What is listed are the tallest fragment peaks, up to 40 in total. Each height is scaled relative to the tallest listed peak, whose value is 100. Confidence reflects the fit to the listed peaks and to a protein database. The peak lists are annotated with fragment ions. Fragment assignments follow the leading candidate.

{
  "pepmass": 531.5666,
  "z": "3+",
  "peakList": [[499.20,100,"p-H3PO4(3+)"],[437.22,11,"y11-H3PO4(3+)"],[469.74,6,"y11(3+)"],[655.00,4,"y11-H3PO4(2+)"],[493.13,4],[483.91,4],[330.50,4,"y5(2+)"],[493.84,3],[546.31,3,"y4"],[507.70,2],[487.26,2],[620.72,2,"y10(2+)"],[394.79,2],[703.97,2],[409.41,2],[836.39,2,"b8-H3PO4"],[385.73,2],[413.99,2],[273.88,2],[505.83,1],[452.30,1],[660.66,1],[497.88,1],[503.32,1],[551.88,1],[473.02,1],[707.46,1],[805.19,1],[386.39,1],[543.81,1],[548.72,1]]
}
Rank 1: SVS[Phospho]HAQDELHSFR, high, 90%; alternatively S[Phospho]VSHAQDELHSFR, very low, 10%
These differ only in where the modification sits.
Mods: phosphorylation on S3 | Chemical formula: C64H98N21O25P | Precursor mass error: -0.0 ppm | Matched intensity: 76% | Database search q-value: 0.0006

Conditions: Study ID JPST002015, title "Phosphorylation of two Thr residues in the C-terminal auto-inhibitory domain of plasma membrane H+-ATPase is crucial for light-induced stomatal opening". The biological material was derived from Arabidopsis thaliana. Sample details: material: guard cell protoplasts; extract: phosphopeptides (HAMMOC enrichment). Proteins were cut into peptides with trypsin. Note that the instrument was LTQ Orbitrap. Fragment m/z values are accurate only to about 0.5.